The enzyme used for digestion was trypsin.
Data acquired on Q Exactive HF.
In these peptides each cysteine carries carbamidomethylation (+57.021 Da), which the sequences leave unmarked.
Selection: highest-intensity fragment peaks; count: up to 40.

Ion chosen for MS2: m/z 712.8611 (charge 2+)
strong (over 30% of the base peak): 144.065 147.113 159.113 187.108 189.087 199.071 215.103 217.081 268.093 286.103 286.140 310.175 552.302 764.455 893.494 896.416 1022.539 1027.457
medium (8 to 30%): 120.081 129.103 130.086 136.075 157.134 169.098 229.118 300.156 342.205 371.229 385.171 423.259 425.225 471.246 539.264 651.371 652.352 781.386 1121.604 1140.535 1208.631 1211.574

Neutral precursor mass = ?
The expression (m/z − 1.00728) × 2 evaluates to 1423.708 Da.

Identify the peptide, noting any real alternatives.
DTSVEEIVELYK, very high

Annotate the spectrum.
129.103  y1-H2O
130.086  y1-NH3
136.075  imm. Y
147.113  y1
159.113  int SV-CO
169.098  int SV-H2O
187.108  int SV
189.087  a2
199.071  b2-H2O
217.081  b2
229.118  int VE
286.103  b3-H2O
310.175  y2
342.205  int EIV
385.171  b4-H2O
423.259  y3
471.246  int VEEI
552.302  y4
651.371  y5
764.455  y6
893.494  y7
1022.539  y8
1121.604  y9
1208.631  y10
Probable co-eluting peptide: VDALMDEINFMK (2+), giving b2 215.103, b3 286.140, y4 539.264, y5 652.352, y6 781.386, y7 896.416, y8 1027.457, y9 1140.535, y10 1211.574